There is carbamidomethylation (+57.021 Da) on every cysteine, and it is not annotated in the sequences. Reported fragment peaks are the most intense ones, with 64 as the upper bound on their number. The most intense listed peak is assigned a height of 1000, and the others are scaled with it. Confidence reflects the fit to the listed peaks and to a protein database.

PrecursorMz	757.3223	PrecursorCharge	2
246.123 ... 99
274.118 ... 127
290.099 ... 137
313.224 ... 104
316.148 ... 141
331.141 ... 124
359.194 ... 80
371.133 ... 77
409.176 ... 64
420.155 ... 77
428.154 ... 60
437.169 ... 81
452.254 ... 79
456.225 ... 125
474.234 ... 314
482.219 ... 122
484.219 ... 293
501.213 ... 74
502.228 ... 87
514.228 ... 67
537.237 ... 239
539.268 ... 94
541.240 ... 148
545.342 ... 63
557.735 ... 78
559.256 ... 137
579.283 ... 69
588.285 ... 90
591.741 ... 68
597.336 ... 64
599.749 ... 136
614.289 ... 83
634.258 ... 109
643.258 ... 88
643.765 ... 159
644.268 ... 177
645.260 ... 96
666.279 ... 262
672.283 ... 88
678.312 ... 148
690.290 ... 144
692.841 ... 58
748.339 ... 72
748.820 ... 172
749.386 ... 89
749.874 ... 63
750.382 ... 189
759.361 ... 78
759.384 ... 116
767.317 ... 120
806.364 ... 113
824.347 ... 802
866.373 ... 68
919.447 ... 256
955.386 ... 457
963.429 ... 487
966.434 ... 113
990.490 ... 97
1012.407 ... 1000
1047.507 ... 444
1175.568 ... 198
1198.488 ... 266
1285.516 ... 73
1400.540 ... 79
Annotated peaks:
537.237 → y4
666.279 → y5 +E
767.317 → y6 +T
824.347 → y7 +G
955.386 → y8 +M
1012.407 → y9 +G
1198.488 → y10 +W
599.749 → y10^2
1285.516 → y11 +S
643.258 → y11^2
1400.540 → y12 +D
316.148 → b3 +LDS
502.228 → b4 +W
559.256 → b5 +G
690.290 → b6 +M
359.194 → y3-18
634.258 → y11-18^2
484.219 → b4-18
541.240 → b5-18
672.283 → b6-18
474.234 → a4
748.820 → p-17^2
246.123 → internal SW-28
274.118 → internal SW
331.141 → internal SWG
Rank 1: LDSWGMGTECETK
Posterior probability: 99%
Elemental formula: C62H96N16O24S2
Monoisotopic mass: 1512.6225 Da
Bond coverage: 9 of 12
Observed mass: 1512.630 Da

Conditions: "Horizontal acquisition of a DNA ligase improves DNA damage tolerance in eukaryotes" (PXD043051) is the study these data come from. The biological source of the sample is Adineta vaga. Proteolysis was carried out with trypsin. MS instrument: timsTOF Pro.